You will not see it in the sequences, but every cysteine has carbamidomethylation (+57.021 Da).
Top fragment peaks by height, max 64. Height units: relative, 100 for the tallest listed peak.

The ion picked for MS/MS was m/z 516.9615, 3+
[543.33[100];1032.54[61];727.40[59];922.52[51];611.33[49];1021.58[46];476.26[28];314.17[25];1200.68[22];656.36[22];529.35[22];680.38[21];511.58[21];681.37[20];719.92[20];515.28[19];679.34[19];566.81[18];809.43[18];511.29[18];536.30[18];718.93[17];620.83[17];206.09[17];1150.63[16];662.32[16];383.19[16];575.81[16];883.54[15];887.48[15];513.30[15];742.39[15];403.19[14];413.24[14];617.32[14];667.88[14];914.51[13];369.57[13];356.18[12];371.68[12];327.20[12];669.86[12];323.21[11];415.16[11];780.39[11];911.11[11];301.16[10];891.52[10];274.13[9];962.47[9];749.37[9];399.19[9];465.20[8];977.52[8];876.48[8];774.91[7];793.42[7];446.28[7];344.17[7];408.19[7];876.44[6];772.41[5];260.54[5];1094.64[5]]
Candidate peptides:
* LTLAEVLEHPWIK, probability 0.99
Modified residues: none
Calculated mass: 1547.8712 Da
Matched intensity: 34%
Cleavages seen: 8 of 12
Species: Mus musculus
Neutral mass: 1547.863 Da
Residues the ladder does not order: L1-T2, P10-K13
Peak labels: 314.17: int LAE, 413.24: int LAEV, 543.33: y4, 566.81: y9-H2O^2, 575.81: y9^2, 611.33: y10^2, 667.88: y11^2, 680.38: y5, 809.43: y6, 922.52: y7, 1021.58: y8, 1150.63: y9

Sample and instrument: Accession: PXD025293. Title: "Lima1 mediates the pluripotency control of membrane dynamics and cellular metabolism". The biological source of the sample is Mus musculus. The study examines the role of Lima1 in mouse embryos and pluripotent stem cells, including its control by the naive pluripotency circuit and its function in membrane blebbing and mitochondrial energetics. This proteomics dataset identifies potential Lima1 interactors by proximity-dependent biotinylation followed by enrichment of biotinylated peptides. Conditions of this sample: treatment: proximity-dependent biotinylation of Lima1 interactors; extract: anti-biotin antibody enrichment of biotinylated peptides. The peptides result from digestion with trypsin. Instrument = timsTOF Pro. Note that fragments of known charge are reported as if singly charged.